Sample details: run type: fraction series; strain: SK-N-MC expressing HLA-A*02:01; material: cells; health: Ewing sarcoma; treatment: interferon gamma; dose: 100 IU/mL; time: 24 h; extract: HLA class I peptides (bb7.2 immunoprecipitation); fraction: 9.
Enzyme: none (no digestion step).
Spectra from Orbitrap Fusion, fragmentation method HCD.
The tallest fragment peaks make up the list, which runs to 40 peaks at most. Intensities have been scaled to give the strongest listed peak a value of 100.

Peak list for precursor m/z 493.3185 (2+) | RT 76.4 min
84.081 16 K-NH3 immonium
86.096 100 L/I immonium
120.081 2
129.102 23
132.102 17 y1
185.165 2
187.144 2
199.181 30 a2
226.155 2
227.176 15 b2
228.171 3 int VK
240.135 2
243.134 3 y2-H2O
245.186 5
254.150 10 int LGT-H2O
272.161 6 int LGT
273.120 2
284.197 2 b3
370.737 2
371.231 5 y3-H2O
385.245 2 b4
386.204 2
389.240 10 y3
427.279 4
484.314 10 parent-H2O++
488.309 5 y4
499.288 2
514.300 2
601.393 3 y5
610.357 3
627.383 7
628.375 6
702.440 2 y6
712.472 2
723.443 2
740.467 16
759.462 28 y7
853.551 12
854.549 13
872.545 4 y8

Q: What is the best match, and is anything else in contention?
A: LLGTLVKEL (almost certain)

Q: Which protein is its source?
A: E3 ubiquitin-protein ligase UBR5 (UBR5, O95071), residues 1401 to 1409.

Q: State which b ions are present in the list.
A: b2, b3 and b4.